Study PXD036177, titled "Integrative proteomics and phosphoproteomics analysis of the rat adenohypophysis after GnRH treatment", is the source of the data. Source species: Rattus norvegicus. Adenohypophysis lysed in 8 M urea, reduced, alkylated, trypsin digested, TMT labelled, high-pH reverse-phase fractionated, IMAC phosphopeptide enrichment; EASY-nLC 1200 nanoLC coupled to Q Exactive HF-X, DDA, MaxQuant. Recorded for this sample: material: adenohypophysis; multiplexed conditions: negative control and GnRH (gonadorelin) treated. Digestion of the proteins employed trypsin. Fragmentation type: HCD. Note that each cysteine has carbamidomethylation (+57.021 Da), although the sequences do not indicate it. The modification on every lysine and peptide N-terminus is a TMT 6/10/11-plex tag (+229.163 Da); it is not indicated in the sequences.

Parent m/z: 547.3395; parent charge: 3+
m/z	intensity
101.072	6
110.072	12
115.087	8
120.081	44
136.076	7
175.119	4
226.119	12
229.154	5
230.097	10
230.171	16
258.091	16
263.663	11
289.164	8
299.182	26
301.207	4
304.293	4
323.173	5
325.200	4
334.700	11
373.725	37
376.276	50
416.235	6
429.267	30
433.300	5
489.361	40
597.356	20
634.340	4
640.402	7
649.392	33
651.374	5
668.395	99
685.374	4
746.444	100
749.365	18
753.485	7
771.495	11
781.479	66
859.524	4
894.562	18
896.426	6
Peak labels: 101.07 (Q immonium); 226.12 (int(QP)); 230.10 (int(PC-CO)); 230.17 (cleaved tag); 258.09 (int(PC)); 301.21 (b1); 325.20 (y3(2+)); 373.73 (y4(2+)); 376.28 (y1); 429.27 (b2); 489.36 (y2); 597.36 (b4); 640.40 (a5); 649.39 (y3); 651.37 (b5-NH3); 668.40 (b5); 746.44 (y4); 753.49 (a6); 781.48 (b6); 859.52 (y5); 894.56 (b7)
Proposed sequence: AQPAAILPCLK
ID confidence: 0.99
Modified residues: only the fixed ones
Theoretical neutral mass: 1638.9897 Da
Error: +4.3 ppm
Bond coverage: 9 of 10
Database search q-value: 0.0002
Protein: ubiquitinyl hydrolase 1 (Usp35, F1M8S4)
Position in protein: 205-215
Residues the ladder does not order: P3-A4